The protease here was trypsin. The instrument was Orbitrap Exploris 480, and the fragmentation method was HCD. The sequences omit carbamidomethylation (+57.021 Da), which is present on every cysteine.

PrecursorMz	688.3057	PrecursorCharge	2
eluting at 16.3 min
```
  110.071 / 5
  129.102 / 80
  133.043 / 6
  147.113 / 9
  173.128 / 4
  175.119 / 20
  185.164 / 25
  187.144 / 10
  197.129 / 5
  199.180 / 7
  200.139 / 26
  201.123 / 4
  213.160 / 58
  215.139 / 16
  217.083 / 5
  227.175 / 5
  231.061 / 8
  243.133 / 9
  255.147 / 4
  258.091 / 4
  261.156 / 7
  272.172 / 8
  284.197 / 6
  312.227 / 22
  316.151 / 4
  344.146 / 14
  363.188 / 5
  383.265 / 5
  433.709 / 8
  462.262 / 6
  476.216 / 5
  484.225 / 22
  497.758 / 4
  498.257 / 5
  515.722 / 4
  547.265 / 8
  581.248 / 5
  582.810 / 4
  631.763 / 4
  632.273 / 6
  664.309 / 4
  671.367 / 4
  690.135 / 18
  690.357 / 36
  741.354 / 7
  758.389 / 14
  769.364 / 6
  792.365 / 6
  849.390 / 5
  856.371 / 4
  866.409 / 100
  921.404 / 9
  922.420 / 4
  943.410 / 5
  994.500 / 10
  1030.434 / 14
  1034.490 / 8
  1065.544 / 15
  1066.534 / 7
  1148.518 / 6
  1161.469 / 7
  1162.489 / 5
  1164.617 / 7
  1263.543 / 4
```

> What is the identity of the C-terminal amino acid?
Arginine (R)

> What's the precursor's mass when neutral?
1374.597 Da. Working: subtract the proton mass 1.00728 from the m/z, then multiply by 2.

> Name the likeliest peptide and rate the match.
ITMSSDGHGSMPR
Est. probability: 0.99
Close rivals: none in contention

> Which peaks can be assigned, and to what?
mz,ion
110.071,immonium H
175.119,y1
187.144,a2
197.129,b2-H2O
215.139,b2
255.147,y2-NH3
272.172,y2
515.722,y10^2+
547.265,y5
581.248,y11^2+
631.763,y12^2+
741.354,y7
856.371,y8
943.410,y9
1030.434,y10
1161.469,y11
Looks chimeric with: VLVAKPGLDGHDR, charge 2, m/z 688.89; its peaks: b2 213.160, b3 312.227, b4 383.265, y4 484.225, y7 769.364, y8 866.409, y9 994.500, y10 1065.544, y11 1164.617